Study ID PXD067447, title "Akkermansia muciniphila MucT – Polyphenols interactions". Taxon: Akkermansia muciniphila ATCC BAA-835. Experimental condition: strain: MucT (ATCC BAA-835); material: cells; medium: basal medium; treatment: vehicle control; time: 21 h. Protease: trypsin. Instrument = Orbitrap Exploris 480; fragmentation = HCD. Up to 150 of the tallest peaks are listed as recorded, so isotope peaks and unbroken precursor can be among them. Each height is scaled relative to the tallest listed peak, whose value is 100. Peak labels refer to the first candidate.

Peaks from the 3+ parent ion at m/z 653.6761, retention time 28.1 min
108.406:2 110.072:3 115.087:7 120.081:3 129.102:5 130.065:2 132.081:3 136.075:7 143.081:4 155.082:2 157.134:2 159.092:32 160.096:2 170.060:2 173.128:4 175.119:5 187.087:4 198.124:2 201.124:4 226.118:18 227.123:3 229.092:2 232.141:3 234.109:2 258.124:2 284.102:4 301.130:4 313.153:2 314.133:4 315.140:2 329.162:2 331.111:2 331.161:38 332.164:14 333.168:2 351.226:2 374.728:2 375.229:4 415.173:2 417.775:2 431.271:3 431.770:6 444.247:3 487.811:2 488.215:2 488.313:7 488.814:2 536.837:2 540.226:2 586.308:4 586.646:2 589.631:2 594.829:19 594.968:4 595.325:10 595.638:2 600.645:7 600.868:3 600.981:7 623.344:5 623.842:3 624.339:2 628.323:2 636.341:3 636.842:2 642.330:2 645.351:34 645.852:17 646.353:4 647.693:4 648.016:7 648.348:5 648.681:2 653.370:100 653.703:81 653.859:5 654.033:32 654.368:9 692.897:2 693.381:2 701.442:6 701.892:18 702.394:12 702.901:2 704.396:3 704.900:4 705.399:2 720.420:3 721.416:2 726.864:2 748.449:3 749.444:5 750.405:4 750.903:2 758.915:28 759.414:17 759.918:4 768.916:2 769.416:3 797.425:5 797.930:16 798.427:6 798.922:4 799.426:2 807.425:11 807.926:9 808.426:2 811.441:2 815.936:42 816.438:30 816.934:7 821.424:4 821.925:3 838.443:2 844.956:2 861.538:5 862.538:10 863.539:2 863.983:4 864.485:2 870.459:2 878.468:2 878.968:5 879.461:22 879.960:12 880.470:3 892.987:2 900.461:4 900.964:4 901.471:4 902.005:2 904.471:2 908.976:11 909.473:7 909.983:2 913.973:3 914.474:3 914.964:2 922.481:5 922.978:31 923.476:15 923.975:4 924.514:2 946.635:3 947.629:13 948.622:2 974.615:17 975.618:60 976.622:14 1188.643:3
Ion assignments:
175.119  y1
701.442  y5
351.226  y5^2
1188.643  y9
594.829  y9^2
645.351  y10^2
701.892  y11^2
758.915  y12^2
815.936  y13^2
908.976  y14^2
143.081  b2
329.162  b3
586.308  y9-NH3^2
636.341  y10-H2O^2
693.381  y11-NH3^2
750.405  y12-NH3^2
807.425  y13-NH3^2
900.461  y14-NH3^2
540.226  b5-NH3
115.087  a2
415.173  internal WNN
488.215  internal PQFD
120.081  imm F
159.092  imm W
160.096  imm W+i
595.325  y9^2+i
636.842  y10-H2O^2+i
645.852  y10^2+i
646.353  y10^2+2i
702.394  y11^2+i
702.901  y11^2+2i
750.903  y12-NH3^2+i
759.414  y12^2+i
759.918  y12^2+2i
807.926  y13-NH3^2+i
808.426  y13-NH3^2+2i
816.438  y13^2+i
816.934  y13^2+2i
900.964  y14-NH3^2+i
901.471  y14-NH3^2+2i
909.473  y14^2+i
909.983  y14^2+2i
Candidate: AAWNNITPQFDKLRER 99%
Modifications: none
Share of listed intensity explained: 33%
Bond coverage: 8 of 15
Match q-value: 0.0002
Species: Akkermansia muciniphila
Likely also present: VLRIEHLLPQS [z=2] - y2 234.109, y3 331.161, y4 444.247, b6 748.449, b8 974.615